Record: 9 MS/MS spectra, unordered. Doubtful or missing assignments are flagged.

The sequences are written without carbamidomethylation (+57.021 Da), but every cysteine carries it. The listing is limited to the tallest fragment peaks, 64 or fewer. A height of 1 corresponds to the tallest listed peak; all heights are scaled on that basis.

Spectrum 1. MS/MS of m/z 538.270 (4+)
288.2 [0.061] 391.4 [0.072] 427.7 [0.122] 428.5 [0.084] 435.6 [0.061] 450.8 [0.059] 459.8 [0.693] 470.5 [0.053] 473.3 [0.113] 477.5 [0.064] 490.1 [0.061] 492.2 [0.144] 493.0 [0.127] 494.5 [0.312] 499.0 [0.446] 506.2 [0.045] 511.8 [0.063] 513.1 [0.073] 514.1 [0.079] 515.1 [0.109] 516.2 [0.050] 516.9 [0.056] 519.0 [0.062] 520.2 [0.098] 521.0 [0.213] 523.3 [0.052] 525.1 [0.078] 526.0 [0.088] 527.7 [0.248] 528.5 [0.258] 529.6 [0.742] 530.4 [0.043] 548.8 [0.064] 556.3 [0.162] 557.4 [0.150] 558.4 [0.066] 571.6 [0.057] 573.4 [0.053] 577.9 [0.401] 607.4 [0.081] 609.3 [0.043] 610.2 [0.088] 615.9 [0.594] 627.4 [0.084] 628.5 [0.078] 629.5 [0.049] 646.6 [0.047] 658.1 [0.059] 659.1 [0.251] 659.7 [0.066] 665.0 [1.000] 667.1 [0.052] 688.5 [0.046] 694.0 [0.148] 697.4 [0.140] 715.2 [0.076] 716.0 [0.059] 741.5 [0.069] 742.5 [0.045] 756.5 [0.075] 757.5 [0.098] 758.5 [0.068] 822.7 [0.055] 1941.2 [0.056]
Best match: LHFDDELLGGKKGWYESR
Estimated probability: 0.50
Ion assignments:
391.4	y_3+
427.7	y_11+++
435.6	b_7++
492.2	b_8++
511.8	b_9-H2O++
513.1	b_4+
521.0	b_9++
527.7	y_8++ or b_14-NH3+++
610.2	b_5-H2O+
688.5	y_12-H2O++
757.5	b_6+

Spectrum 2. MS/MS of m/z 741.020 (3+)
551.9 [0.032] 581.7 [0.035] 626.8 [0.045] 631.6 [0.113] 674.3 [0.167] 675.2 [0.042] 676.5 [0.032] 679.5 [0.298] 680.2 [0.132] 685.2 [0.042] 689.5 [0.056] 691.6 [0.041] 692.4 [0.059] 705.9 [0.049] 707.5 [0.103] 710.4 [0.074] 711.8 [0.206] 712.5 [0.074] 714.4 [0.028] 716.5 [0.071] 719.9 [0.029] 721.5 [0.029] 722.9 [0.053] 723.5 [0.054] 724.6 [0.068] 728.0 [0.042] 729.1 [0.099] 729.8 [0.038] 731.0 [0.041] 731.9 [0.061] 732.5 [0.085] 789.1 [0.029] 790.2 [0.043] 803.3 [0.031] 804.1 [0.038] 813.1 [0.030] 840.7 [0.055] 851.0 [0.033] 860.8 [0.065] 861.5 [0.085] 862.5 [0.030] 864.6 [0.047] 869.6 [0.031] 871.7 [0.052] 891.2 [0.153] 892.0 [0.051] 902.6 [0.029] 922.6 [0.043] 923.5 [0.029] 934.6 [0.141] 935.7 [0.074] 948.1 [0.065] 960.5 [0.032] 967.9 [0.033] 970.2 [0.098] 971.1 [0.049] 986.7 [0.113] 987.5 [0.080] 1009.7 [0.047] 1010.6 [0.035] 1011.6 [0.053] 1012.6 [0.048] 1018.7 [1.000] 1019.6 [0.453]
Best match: LVKDAFTEDLGLDEM[Oxidation]SMYK
Estimated probability: 0.15
Other contenders: GDHGTIVENFNDGADKFLSGK, 0.10; LVKDAFTEDLGLDEMSM[Oxidation]YK, 0.05
Ion assignments (first sequence):
674.3	b_6+
891.2	b_16++

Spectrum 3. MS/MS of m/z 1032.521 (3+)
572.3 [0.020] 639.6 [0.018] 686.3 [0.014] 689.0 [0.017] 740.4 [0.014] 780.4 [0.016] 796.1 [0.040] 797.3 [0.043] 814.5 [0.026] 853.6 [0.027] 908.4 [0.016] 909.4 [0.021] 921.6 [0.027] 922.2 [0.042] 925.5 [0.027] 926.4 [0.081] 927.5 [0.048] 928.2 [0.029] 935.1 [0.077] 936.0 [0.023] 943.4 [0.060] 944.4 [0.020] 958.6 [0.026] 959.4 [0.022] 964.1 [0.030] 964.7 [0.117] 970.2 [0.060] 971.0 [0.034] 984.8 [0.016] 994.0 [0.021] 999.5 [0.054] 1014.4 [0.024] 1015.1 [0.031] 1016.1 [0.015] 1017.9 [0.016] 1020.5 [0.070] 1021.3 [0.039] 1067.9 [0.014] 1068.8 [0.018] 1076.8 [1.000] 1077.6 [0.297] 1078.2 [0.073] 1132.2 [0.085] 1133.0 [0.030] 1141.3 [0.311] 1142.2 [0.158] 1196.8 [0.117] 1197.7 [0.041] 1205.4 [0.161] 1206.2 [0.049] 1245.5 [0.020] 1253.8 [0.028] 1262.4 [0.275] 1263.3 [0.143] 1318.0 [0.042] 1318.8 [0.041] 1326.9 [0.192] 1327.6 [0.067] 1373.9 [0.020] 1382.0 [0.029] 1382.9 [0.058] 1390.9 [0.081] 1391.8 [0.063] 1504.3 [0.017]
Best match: unidentified

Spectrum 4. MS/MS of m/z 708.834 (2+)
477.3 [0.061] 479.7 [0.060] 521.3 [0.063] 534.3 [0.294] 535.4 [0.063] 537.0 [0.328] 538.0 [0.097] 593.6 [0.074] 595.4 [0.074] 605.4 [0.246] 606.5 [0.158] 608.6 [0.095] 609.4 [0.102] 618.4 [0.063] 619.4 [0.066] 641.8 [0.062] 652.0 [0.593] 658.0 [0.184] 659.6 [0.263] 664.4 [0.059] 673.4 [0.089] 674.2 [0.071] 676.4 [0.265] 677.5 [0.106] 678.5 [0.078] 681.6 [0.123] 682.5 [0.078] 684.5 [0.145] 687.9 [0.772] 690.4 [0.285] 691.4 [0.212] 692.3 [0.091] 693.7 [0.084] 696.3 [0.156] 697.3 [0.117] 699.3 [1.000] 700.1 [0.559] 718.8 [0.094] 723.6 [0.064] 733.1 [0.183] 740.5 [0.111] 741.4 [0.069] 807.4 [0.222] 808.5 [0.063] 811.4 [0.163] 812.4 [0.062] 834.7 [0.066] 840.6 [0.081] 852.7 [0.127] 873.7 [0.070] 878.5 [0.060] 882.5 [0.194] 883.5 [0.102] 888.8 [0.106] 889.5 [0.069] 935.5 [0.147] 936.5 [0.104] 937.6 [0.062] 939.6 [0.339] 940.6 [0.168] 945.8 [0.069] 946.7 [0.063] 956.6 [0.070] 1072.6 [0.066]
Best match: GFFEGAMAAGTAGTK via the M+1 peak
Estimated probability: 0.85
Modified residues: none
Theoretical neutral mass: 1414.6551 Da
Ion assignments:
477.3	y_5+
534.3	y_6+
535.4	y_6+ isotope
605.4	y_7+
609.4	b_6+
676.4	y_8+
677.5	y_8+ isotope
699.3	precursor-H2O++
807.4	y_9+
808.5	y_9+ isotope
811.4	b_8+
812.4	b_8+ isotope
878.5	y_10+
882.5	b_9+
883.5	b_9+ isotope
935.5	y_11+
936.5	y_11+ isotope
939.6	b_10+
940.6	b_10+ isotope

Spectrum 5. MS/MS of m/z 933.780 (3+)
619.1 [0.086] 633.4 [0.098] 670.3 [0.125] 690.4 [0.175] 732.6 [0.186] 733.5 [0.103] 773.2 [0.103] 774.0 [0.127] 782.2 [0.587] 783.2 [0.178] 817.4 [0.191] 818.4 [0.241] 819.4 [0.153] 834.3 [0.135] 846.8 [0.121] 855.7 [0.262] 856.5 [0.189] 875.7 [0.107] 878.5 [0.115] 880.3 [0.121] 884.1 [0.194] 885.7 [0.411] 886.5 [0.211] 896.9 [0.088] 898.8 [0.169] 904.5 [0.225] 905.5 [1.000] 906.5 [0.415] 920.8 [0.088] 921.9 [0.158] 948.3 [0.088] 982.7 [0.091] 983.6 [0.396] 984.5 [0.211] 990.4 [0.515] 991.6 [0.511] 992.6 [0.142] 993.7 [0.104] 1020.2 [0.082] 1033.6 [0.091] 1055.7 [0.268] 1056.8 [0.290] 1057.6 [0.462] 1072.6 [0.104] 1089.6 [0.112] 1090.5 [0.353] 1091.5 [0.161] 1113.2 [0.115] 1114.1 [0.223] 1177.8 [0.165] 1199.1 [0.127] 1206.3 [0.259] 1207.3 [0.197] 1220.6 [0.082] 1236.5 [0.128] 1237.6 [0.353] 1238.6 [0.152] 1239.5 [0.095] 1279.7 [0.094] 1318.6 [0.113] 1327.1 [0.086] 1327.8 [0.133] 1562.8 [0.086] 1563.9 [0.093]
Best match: unassigned

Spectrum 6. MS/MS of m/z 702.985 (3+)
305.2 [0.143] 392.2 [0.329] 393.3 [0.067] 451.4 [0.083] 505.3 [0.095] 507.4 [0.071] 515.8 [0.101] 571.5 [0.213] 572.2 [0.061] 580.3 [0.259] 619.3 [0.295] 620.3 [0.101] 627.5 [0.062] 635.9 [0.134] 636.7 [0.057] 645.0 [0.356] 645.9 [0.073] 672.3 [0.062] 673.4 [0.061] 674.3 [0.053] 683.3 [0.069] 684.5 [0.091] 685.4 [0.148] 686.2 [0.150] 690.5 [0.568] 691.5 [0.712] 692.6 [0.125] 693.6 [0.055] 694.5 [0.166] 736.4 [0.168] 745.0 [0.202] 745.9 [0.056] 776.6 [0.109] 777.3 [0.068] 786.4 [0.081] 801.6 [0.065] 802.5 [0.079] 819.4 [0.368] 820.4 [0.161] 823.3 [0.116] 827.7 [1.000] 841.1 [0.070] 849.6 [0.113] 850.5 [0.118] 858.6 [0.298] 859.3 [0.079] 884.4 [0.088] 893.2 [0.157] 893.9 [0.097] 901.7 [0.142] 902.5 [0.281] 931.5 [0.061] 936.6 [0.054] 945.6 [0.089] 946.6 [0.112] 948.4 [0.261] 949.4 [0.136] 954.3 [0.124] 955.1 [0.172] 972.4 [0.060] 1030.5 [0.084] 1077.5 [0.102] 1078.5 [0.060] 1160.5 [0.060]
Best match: no peptide assigned

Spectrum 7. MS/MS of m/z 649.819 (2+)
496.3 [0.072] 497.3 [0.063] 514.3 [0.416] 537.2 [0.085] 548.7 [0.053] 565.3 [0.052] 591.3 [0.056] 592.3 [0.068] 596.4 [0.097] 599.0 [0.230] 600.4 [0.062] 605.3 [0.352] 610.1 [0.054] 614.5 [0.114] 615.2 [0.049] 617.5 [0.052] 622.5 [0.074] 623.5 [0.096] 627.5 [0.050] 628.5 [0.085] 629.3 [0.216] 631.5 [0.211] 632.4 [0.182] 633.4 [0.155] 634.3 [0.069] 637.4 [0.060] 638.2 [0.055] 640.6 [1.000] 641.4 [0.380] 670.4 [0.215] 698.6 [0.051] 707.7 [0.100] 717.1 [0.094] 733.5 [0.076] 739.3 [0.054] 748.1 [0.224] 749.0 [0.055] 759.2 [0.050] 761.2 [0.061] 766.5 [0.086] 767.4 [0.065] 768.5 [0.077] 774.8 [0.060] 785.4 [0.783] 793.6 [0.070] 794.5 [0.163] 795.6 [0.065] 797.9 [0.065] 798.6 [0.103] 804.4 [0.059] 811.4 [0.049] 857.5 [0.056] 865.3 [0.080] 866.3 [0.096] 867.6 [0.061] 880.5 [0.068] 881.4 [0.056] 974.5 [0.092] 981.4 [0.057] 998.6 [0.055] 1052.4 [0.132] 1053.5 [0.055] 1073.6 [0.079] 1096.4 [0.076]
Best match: QNTAVDPNQQLA
Estimated probability: 0.45
Ion assignments:
496.3	b_5-H2O+
514.3	b_5+
629.3	b_6+
640.6	precursor-H2O++
670.4	y_6+
785.4	y_7+
1096.4	b_10+

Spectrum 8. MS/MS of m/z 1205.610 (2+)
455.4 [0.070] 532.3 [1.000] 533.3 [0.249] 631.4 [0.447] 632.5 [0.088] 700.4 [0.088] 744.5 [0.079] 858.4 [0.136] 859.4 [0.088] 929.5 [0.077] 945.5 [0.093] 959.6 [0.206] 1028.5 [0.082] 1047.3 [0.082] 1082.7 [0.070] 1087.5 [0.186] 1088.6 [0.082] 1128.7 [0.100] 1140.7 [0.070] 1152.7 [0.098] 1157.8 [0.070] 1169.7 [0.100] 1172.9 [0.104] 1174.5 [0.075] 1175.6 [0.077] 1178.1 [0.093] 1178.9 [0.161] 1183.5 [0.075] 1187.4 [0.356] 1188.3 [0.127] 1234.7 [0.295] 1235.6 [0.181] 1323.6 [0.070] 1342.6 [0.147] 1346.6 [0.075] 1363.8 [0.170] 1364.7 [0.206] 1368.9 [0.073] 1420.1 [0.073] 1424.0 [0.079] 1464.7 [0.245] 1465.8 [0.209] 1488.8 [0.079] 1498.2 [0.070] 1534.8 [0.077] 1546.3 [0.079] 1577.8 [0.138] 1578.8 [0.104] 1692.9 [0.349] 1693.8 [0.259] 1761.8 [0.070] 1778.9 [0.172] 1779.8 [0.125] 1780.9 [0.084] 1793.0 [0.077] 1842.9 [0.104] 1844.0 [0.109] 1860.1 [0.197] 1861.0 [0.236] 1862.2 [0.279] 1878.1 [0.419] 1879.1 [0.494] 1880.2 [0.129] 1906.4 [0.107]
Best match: unidentified

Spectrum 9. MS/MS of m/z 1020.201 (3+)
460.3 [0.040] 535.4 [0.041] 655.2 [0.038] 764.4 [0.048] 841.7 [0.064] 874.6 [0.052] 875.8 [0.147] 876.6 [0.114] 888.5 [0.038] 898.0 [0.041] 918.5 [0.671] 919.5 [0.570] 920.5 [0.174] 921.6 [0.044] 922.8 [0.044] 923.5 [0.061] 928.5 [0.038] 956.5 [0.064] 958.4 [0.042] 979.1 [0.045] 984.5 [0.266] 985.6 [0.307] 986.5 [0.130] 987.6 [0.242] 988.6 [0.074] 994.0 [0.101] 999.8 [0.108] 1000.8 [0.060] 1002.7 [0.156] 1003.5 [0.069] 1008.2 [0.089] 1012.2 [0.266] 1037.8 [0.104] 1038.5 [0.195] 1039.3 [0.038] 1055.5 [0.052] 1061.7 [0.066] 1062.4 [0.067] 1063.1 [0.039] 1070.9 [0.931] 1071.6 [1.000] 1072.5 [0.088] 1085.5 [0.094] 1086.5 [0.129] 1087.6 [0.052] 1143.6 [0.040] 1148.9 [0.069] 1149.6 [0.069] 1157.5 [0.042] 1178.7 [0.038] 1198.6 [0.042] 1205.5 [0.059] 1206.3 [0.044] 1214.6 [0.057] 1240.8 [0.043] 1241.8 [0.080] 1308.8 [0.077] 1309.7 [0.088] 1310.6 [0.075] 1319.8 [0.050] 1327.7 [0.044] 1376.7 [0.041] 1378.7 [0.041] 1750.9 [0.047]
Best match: not identified

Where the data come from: This one is from Magallana gigas. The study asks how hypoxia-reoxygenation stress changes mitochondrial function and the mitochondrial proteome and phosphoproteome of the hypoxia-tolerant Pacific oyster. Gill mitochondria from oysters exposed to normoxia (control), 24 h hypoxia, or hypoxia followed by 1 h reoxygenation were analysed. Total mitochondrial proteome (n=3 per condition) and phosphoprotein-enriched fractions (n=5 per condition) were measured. Sample conditions: material: gill mitochondria; extract: phosphoprotein-enriched mitochondrial proteins. Cleaved with trypsin. Expect fragment mass errors of up to 0.5 m/z.